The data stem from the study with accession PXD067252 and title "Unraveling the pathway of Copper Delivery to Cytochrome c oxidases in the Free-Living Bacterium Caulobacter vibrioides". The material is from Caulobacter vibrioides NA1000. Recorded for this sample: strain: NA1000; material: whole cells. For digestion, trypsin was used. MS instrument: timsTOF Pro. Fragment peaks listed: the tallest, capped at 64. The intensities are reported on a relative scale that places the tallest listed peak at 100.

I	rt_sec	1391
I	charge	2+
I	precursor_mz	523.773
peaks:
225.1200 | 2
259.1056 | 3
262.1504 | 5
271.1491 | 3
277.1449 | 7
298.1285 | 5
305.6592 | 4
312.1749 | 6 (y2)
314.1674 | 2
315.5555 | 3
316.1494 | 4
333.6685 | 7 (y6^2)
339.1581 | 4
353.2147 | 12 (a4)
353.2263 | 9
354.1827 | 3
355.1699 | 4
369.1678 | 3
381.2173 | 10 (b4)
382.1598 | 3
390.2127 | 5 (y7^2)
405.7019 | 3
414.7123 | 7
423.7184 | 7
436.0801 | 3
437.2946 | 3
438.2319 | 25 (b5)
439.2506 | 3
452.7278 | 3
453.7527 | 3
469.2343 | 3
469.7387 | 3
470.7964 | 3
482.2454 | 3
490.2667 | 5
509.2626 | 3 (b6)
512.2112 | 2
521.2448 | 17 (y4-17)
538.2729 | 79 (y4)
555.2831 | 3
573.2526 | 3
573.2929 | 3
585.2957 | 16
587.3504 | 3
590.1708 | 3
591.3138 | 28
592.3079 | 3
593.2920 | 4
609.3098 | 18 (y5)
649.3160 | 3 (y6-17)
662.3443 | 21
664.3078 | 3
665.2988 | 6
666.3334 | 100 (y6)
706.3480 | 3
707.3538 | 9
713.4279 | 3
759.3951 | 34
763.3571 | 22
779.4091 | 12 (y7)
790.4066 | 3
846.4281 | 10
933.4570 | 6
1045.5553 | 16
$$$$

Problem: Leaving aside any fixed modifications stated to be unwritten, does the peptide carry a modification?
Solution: Yes, specifically cyclisation to pyroglutamate on the N-terminus.

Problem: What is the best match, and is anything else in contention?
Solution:
#1 [Gln->pyro-Glu]-QGVIGAPEHR - almost certain

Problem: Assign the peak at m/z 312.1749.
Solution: m/z 312.1749 is due to y2, that is, the last 2 residues (HR), charge 1+.

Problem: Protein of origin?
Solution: Glucan 1,4-beta-glucosidase (CCNA_00839, A0A0H3C7X7), residues 409 to 418.

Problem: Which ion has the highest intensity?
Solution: m/z 666.3334: y6, the last 6 residues (GAPEHR), charge 1+.

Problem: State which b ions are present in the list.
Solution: b4, b5 and b6.